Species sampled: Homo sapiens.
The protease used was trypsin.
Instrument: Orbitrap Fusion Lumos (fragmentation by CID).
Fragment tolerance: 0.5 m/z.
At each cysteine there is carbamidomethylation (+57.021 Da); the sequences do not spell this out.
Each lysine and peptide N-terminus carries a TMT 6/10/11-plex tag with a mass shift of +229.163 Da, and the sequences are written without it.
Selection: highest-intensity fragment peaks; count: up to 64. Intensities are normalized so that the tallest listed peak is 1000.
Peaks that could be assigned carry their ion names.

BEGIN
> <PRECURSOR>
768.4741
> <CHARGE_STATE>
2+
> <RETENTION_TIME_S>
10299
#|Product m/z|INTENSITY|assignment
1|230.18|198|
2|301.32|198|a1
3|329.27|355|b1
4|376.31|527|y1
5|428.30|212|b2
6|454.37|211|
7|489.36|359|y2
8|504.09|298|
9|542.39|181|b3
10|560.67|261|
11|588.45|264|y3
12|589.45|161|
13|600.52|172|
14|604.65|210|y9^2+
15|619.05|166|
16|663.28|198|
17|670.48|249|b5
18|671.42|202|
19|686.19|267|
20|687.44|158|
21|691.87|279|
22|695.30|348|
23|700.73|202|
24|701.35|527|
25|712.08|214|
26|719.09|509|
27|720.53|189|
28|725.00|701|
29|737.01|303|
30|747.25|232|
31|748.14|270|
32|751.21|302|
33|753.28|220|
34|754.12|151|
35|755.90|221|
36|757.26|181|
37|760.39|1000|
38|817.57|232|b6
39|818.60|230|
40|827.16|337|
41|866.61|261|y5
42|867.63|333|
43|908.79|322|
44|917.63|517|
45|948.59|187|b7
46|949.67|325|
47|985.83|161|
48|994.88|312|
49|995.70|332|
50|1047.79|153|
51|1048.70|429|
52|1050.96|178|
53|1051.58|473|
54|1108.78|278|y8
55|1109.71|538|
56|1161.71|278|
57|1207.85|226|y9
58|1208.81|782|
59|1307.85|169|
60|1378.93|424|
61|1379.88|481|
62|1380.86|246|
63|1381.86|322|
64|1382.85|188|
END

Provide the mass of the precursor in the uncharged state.
First m/z − 1.00728, then × 2: 1534.934 Da.

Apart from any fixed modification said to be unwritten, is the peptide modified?
Negative.

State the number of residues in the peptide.
Its length is 10 residues.

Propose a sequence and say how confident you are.
1) VVNGAFMVLK (secure, 99%)

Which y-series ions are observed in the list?
y1, y2, y3, y5, y8 and y9.

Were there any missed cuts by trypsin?
Zero.

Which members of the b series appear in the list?
b1, b2, b3, b5, b6 and b7.

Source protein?
DDB1- and CUL4-associated factor 5 (DCAF5, Q96JK2), residues 321 to 330.